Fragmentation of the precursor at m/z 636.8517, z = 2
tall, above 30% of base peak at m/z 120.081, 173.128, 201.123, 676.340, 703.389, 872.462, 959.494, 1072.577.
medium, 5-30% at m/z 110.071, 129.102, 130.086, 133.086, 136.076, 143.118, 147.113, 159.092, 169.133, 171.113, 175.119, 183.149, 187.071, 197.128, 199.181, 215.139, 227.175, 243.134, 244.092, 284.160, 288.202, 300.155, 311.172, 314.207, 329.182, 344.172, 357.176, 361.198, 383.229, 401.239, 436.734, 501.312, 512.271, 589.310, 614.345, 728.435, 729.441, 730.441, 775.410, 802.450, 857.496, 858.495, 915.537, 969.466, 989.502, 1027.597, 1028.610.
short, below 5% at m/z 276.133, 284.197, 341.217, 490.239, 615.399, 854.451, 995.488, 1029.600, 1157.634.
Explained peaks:
| m/z | ion |
|---|---|
| 175.119 | y(1) +R |
| 361.198 | y(2) +W |
| 490.239 | y(3) +E |
| 589.310 | y(4) +V |
| 676.340 | y(5) +S |
| 775.410 | y(6) +V |
| 872.462 | y(7) +P |
| 436.734 | y(7)(2+) |
| 959.494 | y(8) +S |
| 1072.577 | y(9) +L |
| 201.123 | b(2) +SL |
| 314.207 | b(3) +L |
| 401.239 | b(4) +S |
| 344.172 | y(2)-NH3 |
| 854.451 | y(7)-H2O |
| 383.229 | b(4)-H2O |
| 173.128 | a(2) |
| 169.133 | int PV-CO |
| 197.128 | int PV |
| 199.181 | int LL-CO |
| 227.175 | int LL |
| 284.160 | int SPV |
| 512.271 | int PVSVE |
| 159.092 | imm. W |
Putative peptide: SLLSPVSVEWR (confidence 0.99)
Theoretical neutral mass: 1271.6874 Da; Error: +1.1 ppm; Intensity explained: 62%; Bonds covered: 9 of 10; Organism: Homo sapiens; Residues the ladder does not order: S1-L2

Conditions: Derived from Homo sapiens. Experimental condition: clinical group: histologically normal; time: adult; material: B cells; extract: basic reversed-phase peptide fractionation; method: basic reversed-phase fractionation, LTQ Orbitrap Elite; fraction: 22. Ions fragmented via HCD.